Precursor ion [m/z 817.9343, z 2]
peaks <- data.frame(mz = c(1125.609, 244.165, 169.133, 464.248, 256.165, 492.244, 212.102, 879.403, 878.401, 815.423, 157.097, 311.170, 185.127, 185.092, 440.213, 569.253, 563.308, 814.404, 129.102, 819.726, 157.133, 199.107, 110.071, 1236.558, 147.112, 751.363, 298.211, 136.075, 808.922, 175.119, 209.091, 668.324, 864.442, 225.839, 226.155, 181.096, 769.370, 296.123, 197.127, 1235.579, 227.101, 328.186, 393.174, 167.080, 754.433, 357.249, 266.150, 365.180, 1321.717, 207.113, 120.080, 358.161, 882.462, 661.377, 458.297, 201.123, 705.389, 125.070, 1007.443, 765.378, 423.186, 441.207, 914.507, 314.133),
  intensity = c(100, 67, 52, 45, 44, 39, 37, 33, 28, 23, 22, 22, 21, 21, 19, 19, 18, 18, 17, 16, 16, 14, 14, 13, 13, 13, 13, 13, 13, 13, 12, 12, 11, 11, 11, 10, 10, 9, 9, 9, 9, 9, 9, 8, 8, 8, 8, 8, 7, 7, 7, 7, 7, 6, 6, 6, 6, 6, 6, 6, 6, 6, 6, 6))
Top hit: EPSPVPNVEEVTLPK (prob. 0.99)
PTMs: none
Error: -1.4 ppm
Intensity explained: 41%
Bonds covered: 8 of 14
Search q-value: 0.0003
Protein: SWI/SNF complex subunit SMARCC2 (SMARCC2, Q8TAQ2)
Species: Homo sapiens
Measured neutral mass: 1633.854 Da
Order taken from the database: E1-P2, P4-V5, P6-N7, V8-V11
Peak labels:
- 147.112: y1
- 244.165: y2
- 357.249: y3
- 458.297: y4
- 914.507: y8
- 1125.609: y10
- 563.308: y10++
- 227.101: b2
- 314.133: b3
- 129.102: y1-H2O
- 226.155: y2-H2O
- 209.091: b2-H2O
- 296.123: b3-H2O
- 393.174: b4-H2O
- 492.244: b5-H2O
- 199.107: a2
- 808.922: precursor-H2O++
- 311.170: int(VPN)
- 358.161: int(VEE)
- 440.213: int(PNVE)
- 569.253: int(PNVEE)
- 668.324: int(PNVEEV)

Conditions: Source organism: Homo sapiens. Recorded for this sample: strain: Expi293F; material: purified recombinant PBAF complex bound to acetylated nucleosome; treatment: DSS cross-linking with ADP-BeF3. Enzyme: trypsin. The mass spectrometer used was Q Exactive, with HCD as the fragmentation method.